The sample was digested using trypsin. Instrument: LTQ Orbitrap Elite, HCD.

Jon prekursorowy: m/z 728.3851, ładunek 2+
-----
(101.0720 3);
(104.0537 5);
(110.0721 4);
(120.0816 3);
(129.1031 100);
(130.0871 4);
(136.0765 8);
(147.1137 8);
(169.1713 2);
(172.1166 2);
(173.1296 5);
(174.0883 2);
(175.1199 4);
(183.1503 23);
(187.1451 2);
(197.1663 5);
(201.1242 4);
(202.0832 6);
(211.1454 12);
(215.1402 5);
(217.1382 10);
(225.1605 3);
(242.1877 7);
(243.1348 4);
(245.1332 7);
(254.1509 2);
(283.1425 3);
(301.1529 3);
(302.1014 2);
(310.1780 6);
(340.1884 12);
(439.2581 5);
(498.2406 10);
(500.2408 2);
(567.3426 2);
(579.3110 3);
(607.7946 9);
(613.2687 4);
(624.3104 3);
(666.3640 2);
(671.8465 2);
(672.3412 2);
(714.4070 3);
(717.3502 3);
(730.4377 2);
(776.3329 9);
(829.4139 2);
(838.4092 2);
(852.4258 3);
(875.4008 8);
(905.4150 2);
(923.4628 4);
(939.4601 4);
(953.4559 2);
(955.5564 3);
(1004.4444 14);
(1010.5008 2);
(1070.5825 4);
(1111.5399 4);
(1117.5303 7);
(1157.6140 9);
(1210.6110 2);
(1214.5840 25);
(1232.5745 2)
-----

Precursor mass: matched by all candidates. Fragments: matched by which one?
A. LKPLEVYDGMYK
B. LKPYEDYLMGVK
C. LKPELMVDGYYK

A. How many b and y ions does each candidate match? 12 for A, 6 for B and 8 for C.

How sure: confident, 99%
Marked peaks: 104.05 = imm(M), 129.10 = y1-H2O, 130.09 = y1-NH3, 136.08 = imm(Y), 147.11 = y1, 225.16 = b2-NH3, 242.19 = b2, 310.18 = y2, 340.19 = int PLE, 439.26 = int PLEV, 498.24 = y4, 607.79 = y10^2, 613.27 = y5, 671.85 = y11^2, 717.35 = int PLEVYD, 776.33 = y6, 875.40 = y7, 1004.44 = y8, 1117.53 = y9, 1214.58 = y10